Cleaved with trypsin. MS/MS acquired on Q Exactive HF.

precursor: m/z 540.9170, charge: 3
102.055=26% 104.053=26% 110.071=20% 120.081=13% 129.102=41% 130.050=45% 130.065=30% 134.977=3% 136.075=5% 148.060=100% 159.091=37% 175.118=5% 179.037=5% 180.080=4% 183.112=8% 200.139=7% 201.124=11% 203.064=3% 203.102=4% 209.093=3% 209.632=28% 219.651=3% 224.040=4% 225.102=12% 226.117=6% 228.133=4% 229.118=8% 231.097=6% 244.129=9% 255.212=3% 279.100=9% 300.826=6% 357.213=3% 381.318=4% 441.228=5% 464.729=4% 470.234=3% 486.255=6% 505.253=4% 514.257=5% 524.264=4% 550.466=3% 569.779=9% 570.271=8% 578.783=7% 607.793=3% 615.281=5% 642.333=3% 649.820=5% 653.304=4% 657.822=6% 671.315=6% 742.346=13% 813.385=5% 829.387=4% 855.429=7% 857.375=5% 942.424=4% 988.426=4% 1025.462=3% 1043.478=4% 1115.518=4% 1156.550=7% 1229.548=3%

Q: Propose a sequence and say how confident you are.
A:
  IDKEGVFHTEWME, probability 0.99

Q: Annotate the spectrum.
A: y1 148.060, y2 279.100, b2 229.118, b3 357.213, b4 486.255, b9^2 514.257, b10 1156.550, b10^2 578.783, y1-H2O 130.050, b9-H2O^2 505.253, b10-H2O^2 569.779, b10-NH3^2 570.271, a2 201.124, internal TE-CO 203.102, internal TE 231.097, internal DK 244.129, immonium E 102.055, immonium M 104.053, immonium H 110.071, immonium F 120.081, immonium W 159.091

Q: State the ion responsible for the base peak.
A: That peak, m/z 148.060, is y1: the last residue (E), charge 1+.